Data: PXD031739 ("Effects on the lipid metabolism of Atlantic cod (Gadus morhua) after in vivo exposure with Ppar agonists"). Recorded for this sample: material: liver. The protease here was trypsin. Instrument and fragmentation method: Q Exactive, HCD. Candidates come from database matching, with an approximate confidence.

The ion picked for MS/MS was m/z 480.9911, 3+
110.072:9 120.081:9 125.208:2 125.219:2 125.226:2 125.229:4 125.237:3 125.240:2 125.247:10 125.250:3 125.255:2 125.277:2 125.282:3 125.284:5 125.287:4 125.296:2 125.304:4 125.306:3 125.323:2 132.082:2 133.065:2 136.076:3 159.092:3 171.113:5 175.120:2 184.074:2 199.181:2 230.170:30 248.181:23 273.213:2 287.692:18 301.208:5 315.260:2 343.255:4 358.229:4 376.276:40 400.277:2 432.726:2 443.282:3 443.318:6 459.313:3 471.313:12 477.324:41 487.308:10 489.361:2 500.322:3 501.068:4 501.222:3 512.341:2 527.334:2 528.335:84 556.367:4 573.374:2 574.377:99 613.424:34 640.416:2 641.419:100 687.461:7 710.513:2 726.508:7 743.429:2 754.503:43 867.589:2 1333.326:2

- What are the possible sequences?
  1) (+229.16)-AGLGILLPTK(+229.16) | 99%

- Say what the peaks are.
  m/z 376.276: y1+
m/z 477.324: y2+
m/z 574.377: y3+
m/z 287.692: y3++
m/z 687.461: y4+
m/z 301.208: b1+
m/z 358.229: b2+
m/z 471.313: b3+
m/z 528.335: b4+
m/z 641.419: b5+
m/z 754.503: b6+
m/z 867.589: b7+
m/z 459.313: y2-H2O+
m/z 556.367: y3-H2O+
m/z 273.213: a1+
m/z 443.318: a3+
m/z 613.424: a5+
m/z 726.508: a6+
m/z 171.113: int(GL)
m/z 230.170: intact tag